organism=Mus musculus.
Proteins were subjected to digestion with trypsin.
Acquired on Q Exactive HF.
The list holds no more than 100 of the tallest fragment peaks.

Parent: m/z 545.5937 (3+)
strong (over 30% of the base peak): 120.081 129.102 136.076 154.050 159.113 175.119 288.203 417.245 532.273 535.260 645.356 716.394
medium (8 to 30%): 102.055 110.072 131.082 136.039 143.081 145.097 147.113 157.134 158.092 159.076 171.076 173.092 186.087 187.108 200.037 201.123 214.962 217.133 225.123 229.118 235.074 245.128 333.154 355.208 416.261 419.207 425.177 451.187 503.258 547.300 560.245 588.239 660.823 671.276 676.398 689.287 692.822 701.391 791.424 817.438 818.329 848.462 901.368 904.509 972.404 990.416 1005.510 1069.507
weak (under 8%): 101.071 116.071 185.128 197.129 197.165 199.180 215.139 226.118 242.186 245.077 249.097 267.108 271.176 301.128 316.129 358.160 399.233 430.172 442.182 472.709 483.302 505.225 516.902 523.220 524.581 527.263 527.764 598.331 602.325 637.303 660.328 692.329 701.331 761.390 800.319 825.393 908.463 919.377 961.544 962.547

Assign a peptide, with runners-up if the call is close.
SAEHYTETALDEIR (confident)

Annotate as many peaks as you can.
* 175.119 = y1
* 288.203 = y2
* 417.245 = y3
* 532.273 = y4
* 645.356 = y5
* 716.394 = y6
* 817.438 = y7
* 159.076 = b2
* 425.177 = b4
* 588.239 = b5
* 689.287 = b6
* 818.329 = b7
* 919.377 = b8
* 990.416 = b9
* 158.092 = y1-NH3
* 271.176 = y2-NH3
* 399.233 = y3-H2O
* 671.276 = b6-H2O
* 800.319 = b7-H2O
* 901.368 = b8-H2O
* 451.187 = b8-H2O(2+)
* 972.404 = b9-H2O
* 131.082 = a2
* 560.245 = a5
* 145.097 = int(TA-CO)
* 157.134 = int(AL-CO)
* 173.092 = int(TA)
* 185.128 = int(AL)
* 201.123 = int(LD-CO)
* 229.118 = int(LD)
* 245.077 = int(DE)
* 249.097 = int(EH-H2O)
* 267.108 = int(EH)
* 301.128 = int(HY)
* 358.160 = int(LDE)
* 430.172 = int(EHY)
* 102.055 = imm E
* 110.072 = imm H
* 136.076 = imm Y
Likely also present: SM[Oxidation]QGFPFYDKPM[Oxidation]R, charge 3, m/z 545.91; its peaks: b2 235.074, y3 419.207, y4 547.300, y6 825.393, y8 1069.507